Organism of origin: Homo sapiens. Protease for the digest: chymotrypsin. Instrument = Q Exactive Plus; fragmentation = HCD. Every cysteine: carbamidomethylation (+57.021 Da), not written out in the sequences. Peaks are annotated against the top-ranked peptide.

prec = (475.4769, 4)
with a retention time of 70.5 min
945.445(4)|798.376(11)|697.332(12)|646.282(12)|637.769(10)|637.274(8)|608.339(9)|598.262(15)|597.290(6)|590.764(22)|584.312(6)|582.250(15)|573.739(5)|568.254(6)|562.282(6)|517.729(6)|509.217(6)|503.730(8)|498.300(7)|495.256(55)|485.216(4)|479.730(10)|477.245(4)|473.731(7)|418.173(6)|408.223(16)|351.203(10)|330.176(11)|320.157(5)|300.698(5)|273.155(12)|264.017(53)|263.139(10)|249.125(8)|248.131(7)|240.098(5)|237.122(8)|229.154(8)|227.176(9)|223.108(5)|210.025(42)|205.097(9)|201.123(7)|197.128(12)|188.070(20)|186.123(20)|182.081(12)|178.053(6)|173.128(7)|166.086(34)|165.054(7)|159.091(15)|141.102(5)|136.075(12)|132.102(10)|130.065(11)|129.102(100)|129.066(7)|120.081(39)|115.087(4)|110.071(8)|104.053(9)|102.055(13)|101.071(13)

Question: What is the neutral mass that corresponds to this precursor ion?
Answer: 1897.878 Da, found by subtracting 1.00728 from the m/z and multiplying the difference by 4.

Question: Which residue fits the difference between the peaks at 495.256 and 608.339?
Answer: Observed 113.083, residue mass 113.084, matched to leucine or isoleucine (L/I).

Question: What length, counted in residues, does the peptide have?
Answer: 16 residues in total.

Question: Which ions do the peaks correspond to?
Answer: imm. Q (101.071), imm. E (102.055), imm. M (104.053), imm. F (120.081), imm. W (159.091), y1 (166.086), y2-H2O (205.097), y2 (223.108), y5 2+ (248.131), int(SGK) (273.155), int(SGKG) (330.176), y3 (351.203), y4 (408.223), b3 (418.173), y5-H2O (477.245), y5 (495.256), b8-NH3 2+ (509.217), b8 2+ (517.729), b9-NH3 2+ (573.739), b9 2+ (582.250), y6 (608.339), b10-H2O 2+ (637.274), b10-NH3 2+ (637.769), b10 2+ (646.282)

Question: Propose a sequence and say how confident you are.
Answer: KCEKNGWMEQISGKGF
How sure: confident, 99%

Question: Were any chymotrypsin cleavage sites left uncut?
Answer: Yes; the enzyme missed 1, after W7.

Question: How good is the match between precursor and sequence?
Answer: With a calculated m/z of 475.4776, the error comes to -1.6 ppm.

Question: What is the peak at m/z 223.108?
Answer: The peak at m/z 223.108 is y2: the last 2 residues (GF), charge 1+.

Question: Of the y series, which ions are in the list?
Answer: y1, y2, y3, y4, y5 and y6.